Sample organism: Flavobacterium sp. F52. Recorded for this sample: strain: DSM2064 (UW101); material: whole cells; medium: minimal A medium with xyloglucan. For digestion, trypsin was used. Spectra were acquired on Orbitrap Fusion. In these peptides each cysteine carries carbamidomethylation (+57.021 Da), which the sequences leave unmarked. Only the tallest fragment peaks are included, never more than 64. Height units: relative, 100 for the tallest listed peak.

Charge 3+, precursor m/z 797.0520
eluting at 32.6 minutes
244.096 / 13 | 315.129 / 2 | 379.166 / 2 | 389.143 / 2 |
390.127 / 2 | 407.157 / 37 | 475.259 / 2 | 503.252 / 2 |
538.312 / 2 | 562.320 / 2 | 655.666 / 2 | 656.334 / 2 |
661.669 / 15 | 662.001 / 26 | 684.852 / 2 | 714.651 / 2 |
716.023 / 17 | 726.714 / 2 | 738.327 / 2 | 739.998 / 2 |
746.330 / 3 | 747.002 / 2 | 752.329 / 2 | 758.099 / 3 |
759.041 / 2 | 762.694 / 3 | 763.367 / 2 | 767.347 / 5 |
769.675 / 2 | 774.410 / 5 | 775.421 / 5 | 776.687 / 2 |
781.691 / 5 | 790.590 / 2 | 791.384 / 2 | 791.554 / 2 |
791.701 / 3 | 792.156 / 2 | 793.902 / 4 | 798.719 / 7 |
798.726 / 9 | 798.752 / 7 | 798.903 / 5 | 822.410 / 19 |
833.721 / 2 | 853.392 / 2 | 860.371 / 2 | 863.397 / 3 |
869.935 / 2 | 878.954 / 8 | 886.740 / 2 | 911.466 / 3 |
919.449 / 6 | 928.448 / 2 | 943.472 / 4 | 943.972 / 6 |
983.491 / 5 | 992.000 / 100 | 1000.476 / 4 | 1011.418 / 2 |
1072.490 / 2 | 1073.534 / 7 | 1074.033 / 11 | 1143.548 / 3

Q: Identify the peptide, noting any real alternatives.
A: NEYPELGGNYEVIHHTEFLK, 99%

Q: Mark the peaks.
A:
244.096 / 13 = b2 | 315.129 / 2 = unknown | 379.166 / 2 = a3 | 389.143 / 2 = b3-H2O |
390.127 / 2 = b3-NH3 | 407.157 / 37 = b3 | 475.259 / 2 = unknown | 503.252 / 2 = internal YPEL |
538.312 / 2 = unknown | 562.320 / 2 = y9++ | 655.666 / 2 = unknown | 656.334 / 2 = unknown |
661.669 / 15 = y17+++ | 662.001 / 26 = y17+++ isotope | 684.852 / 2 = unknown | 714.651 / 2 = unknown |
716.023 / 17 = y18+++ | 726.714 / 2 = unknown | 738.327 / 2 = unknown | 739.998 / 2 = unknown |
746.330 / 3 = b6 | 747.002 / 2 = unknown | 752.329 / 2 = unknown | 758.099 / 3 = unknown |
759.041 / 2 = y19+++ | 762.694 / 3 = unknown | 763.367 / 2 = unknown | 767.347 / 5 = unknown |
769.675 / 2 = unknown | 774.410 / 5 = y6 | 775.421 / 5 = unknown | 776.687 / 2 = unknown |
781.691 / 5 = unknown | 790.590 / 2 = unknown | 791.384 / 2 = precursor-NH3+++ | 791.554 / 2 = unknown |
791.701 / 3 = unknown | 792.156 / 2 = unknown | 793.902 / 4 = y13++ | 798.719 / 7 = unknown |
798.726 / 9 = unknown | 798.752 / 7 = unknown | 798.903 / 5 = unknown | 822.410 / 19 = y14++ |
833.721 / 2 = unknown | 853.392 / 2 = unknown | 860.371 / 2 = b8 | 863.397 / 3 = unknown |
869.935 / 2 = y15-H2O++ | 878.954 / 8 = y15++ | 886.740 / 2 = unknown | 911.466 / 3 = y7 |
919.449 / 6 = unknown | 928.448 / 2 = unknown | 943.472 / 4 = y16++ | 943.972 / 6 = y16++ isotope |
983.491 / 5 = y17-NH3++ | 992.000 / 100 = y17++ | 1000.476 / 4 = unknown | 1011.418 / 2 = unknown |
1072.490 / 2 = unknown | 1073.534 / 7 = y18++ | 1074.033 / 11 = y18++ isotope | 1143.548 / 3 = unknown